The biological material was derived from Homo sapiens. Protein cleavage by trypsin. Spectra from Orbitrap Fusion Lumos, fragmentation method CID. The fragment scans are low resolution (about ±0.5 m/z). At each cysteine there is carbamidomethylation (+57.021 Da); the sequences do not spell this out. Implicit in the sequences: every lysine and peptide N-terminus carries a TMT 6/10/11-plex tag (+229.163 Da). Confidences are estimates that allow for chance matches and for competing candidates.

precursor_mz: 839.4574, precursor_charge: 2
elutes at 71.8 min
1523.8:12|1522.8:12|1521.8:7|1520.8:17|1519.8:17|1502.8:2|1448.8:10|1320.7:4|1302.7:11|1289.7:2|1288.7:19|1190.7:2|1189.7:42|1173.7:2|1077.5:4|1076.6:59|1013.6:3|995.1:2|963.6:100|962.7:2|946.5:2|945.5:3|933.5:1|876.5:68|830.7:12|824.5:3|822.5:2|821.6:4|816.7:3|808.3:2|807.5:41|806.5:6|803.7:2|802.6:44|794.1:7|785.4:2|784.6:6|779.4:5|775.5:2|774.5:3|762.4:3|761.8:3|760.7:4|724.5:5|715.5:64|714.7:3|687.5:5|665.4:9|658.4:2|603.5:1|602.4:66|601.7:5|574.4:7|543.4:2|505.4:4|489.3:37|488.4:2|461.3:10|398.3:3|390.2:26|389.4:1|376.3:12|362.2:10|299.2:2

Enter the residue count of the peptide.
A total of 10 residues.

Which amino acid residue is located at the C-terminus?
K, that is, lysine.

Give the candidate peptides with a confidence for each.
CVIISPNCEK - near certain, 99%

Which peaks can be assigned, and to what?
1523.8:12 [?]|1522.8:12 [?]|1521.8:7 [?]|1520.8:17 [?]|1519.8:17 [?]|1502.8:2 [?]|1448.8:10 [?]|1320.7:4 [?]|1302.7:11 [b9+]|1289.7:2 [y9+ isotope]|1288.7:19 [y9+]|1190.7:2 [y8+ isotope]|1189.7:42 [y8+]|1173.7:2 [b8+]|1077.5:4 [y7+ isotope]|1076.6:59 [y7+]|1013.6:3 [b7+]|995.1:2 [?]|963.6:100 [y6+]|962.7:2 [?]|946.5:2 [?]|945.5:3 [y6-H2O+]|933.5:1 [?]|876.5:68 [y5+]|830.7:12 [precursor-H2O++]|824.5:3 [?]|822.5:2 [?]|821.6:4 [?]|816.7:3 [?]|808.3:2 [?]|807.5:41 [?]|806.5:6 [?]|803.7:2 [b5+ isotope]|802.6:44 [b5+]|794.1:7 [?]|785.4:2 [b5-H2O+ isotope]|784.6:6 [b5-H2O+]|779.4:5 [y4+]|775.5:2 [?]|774.5:3 [a5+]|762.4:3 [y4-NH3+]|761.8:3 [?]|760.7:4 [?]|724.5:5 [?]|715.5:64 [b4+]|714.7:3 [?]|687.5:5 [a4+]|665.4:9 [y3+]|658.4:2 [?]|603.5:1 [b3+ isotope]|602.4:66 [b3+]|601.7:5 [?]|574.4:7 [a3+]|543.4:2 [?]|505.4:4 [y2+]|489.3:37 [b2+]|488.4:2 [y2-NH3+]|461.3:10 [a2+]|398.3:3 [?]|390.2:26 [b1+]|389.4:1 [?]|376.3:12 [y1+]|362.2:10 [a1+]|299.2:2 [?]

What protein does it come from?
Selenocysteine insertion sequence-binding protein 2-like (SECISBP2L, Q93073), residues 736 to 745 (shared; other genes: 1).